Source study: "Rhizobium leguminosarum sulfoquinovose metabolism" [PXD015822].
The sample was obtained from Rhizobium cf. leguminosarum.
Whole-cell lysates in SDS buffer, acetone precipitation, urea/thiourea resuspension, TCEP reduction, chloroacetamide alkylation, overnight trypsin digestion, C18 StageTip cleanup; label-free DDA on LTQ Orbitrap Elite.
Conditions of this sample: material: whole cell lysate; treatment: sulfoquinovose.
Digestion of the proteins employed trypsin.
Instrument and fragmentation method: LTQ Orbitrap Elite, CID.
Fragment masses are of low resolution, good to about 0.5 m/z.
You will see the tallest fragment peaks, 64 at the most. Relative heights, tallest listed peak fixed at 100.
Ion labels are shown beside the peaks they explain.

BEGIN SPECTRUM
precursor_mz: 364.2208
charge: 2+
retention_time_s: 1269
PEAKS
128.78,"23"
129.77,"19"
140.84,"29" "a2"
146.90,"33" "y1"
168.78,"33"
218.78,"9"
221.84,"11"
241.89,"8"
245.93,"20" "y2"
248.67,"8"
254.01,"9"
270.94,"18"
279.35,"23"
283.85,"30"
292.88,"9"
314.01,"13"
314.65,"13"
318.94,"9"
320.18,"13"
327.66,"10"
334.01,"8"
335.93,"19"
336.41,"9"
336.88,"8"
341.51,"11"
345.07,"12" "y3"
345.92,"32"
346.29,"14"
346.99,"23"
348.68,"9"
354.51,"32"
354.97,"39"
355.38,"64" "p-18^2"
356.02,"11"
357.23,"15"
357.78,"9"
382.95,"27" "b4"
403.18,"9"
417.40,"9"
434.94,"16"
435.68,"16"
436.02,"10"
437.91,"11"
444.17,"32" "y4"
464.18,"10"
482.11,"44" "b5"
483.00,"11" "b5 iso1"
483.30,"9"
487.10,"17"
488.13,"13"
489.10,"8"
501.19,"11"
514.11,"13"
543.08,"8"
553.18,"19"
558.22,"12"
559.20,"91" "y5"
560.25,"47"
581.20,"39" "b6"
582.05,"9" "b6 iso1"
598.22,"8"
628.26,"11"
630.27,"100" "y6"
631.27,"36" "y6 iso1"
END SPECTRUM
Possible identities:
1) PADVVVK	almost certain, 99%
Modifications: none; Theoretical neutral mass: 726.4276 Da; Bonds covered: 6 of 6; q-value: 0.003; Observed mass: 726.427 Da